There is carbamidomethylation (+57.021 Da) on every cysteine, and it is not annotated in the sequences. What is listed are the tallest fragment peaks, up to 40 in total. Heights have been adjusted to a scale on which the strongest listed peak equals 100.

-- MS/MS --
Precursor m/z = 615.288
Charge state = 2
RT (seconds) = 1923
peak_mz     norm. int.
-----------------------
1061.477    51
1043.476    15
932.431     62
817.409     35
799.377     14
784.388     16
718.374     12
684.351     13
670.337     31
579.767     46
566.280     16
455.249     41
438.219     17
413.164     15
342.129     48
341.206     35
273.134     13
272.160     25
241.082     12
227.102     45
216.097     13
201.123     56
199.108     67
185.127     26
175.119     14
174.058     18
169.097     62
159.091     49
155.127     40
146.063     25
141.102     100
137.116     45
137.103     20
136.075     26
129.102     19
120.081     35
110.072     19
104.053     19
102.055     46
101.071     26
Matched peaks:
y1+ +K[Label:13C(6)15N(2)] 155.13
y2+ +W 341.21
y3+ +N 455.25
y5+ +SQ 670.34
y6+ +F 817.41
y7+ +D 932.43
y8+ +E 1061.48
y9++ +P 579.77
b2+ +AP 169.10
b4+ +ED 413.16
y1-H2O+ 137.12
y3-NH3+ 438.22
y4-NH3+ 566.28
a2+ 141.10
internal PE-CO 199.11
internal SQ 216.10
internal PE 227.10
internal PED 342.13
Q immonium 101.07
E immonium 102.06
F immonium 120.08
W immonium 159.09
ID: APEDFSQNWK[Label:13C(6)15N(2)] [almost certain, 99%]
Modified residues: a heavy SILAC label on K10
Chemical formula: C49[13C]6H76N12[15N]2O18
Calculated mass: 1228.5604 Da
Explained intensity: 72%
Bond coverage: 8 of 9
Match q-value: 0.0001
Protein's organism: Homo sapiens
Order not fixed by the main ion series: S6-Q7

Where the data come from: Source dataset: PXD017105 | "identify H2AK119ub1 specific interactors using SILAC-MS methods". Origin (species): Homo sapiens. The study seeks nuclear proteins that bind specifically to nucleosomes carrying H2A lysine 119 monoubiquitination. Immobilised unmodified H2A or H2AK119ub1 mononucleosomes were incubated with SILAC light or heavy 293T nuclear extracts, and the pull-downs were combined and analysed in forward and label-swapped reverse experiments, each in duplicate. Sample conditions: strain: HEK293T; material: nuclear extract pull-down; extract: mononucleosome pull-down, in-gel digest; bait: H2AK119ub1 mononucleosome and unmodified H2A mononucleosome mixed. Cleavage enzyme: trypsin. Fragmentation: HCD; instrument: Q Exactive.